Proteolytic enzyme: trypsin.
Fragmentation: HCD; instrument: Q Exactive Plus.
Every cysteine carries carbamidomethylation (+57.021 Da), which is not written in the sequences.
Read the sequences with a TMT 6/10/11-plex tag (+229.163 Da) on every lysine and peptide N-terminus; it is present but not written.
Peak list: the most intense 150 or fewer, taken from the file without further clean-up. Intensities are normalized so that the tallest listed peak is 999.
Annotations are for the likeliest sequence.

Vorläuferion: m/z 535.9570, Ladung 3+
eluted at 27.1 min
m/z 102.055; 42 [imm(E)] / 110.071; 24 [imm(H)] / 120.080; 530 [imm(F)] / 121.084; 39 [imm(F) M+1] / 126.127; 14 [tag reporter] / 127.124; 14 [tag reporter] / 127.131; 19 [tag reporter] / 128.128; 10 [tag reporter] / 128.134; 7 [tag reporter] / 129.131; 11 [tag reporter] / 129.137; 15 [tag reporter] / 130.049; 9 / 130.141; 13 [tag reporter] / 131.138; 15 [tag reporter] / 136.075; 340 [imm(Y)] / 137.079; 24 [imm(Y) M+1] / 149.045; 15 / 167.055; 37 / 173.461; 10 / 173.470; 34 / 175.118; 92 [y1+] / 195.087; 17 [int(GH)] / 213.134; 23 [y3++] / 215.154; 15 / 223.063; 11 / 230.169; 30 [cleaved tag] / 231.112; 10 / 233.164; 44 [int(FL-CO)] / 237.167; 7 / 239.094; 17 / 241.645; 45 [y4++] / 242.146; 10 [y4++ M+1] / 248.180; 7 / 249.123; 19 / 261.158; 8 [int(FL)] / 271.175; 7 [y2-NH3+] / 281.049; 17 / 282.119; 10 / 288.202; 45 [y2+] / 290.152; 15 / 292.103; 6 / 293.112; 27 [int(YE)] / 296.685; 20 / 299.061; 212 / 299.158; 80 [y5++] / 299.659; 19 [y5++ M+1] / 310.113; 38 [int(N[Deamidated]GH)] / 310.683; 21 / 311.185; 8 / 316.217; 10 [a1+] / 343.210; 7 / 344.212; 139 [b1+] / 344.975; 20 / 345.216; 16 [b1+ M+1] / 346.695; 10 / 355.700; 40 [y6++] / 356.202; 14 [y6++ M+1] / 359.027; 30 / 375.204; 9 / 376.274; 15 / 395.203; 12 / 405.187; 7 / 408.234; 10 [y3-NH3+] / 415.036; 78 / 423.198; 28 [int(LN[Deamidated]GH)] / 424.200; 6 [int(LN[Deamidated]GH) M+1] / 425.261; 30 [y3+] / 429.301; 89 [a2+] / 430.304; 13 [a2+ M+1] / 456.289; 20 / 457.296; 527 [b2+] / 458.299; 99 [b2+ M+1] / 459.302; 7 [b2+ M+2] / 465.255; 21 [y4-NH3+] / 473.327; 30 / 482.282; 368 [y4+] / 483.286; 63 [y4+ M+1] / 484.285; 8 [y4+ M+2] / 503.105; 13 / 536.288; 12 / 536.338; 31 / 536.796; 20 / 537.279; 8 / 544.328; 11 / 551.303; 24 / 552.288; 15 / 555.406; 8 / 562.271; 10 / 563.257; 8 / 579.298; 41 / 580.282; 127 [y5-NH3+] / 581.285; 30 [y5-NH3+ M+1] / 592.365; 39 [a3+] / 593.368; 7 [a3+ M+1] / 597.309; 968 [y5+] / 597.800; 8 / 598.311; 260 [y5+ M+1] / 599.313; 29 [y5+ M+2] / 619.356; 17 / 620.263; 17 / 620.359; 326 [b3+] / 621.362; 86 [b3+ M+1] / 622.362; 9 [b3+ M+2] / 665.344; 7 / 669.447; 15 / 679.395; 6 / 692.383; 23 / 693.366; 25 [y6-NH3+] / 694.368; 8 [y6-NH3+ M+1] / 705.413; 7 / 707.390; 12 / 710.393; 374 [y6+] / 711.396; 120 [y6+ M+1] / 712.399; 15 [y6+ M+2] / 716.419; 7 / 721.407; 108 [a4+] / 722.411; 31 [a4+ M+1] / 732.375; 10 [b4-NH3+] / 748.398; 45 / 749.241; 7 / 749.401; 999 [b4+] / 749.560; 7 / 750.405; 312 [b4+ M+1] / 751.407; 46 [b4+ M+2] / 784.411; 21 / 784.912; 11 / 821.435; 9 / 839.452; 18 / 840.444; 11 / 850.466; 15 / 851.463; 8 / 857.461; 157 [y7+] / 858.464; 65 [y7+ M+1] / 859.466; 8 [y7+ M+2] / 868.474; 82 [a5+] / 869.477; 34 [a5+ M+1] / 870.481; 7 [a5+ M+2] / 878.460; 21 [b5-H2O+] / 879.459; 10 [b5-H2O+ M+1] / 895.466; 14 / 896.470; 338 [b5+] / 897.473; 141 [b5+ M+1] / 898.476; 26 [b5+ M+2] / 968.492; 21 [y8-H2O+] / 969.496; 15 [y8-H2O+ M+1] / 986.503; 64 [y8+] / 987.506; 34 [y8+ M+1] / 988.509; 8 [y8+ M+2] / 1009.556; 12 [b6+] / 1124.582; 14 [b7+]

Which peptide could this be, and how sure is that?
NIYEFLN[Deamidated]GHLR
Match confidence: 99%
Competing matches: none close